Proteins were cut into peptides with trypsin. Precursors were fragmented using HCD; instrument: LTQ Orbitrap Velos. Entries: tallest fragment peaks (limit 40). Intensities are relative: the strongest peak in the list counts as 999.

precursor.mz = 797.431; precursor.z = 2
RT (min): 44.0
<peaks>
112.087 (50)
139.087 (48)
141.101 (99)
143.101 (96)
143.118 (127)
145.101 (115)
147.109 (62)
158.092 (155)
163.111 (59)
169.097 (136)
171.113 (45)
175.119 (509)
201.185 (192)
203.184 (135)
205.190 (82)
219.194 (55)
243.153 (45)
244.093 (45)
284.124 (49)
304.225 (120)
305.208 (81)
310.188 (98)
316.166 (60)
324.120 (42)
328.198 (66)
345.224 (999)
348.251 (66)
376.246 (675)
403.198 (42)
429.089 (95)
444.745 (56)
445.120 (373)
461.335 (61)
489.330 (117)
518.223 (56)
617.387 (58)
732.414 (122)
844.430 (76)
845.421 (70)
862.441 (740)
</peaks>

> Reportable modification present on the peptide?
Yes, record an iTRAQ 8-plex tag on the N-terminus.

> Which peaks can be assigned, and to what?
175.119: y1; 345.224: y3; 862.441: y8; 376.246: b1; 489.330: b2; 617.387: b3; 732.414: b4; 158.092: y1-NH3; 328.198: y3-NH3; 844.430: y8-H2O; 845.421: y8-NH3; 348.251: a1; 461.335: a2; 141.101: int PA-CO; 143.118: int GI-CO; 169.097: int PA; 171.113: int GI; 244.093: int QD; 284.124: int DPA; 316.166: int PAF; 403.198: int PAFS; 518.223: int PAFSD; 112.087: Imm-R-NH3; 305.208: intact tag

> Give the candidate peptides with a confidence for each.
[iTRAQ8plex]-AIQDPAFSDGIR
ID confidence: firm, 99%

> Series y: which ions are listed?
y1, y3 and y8.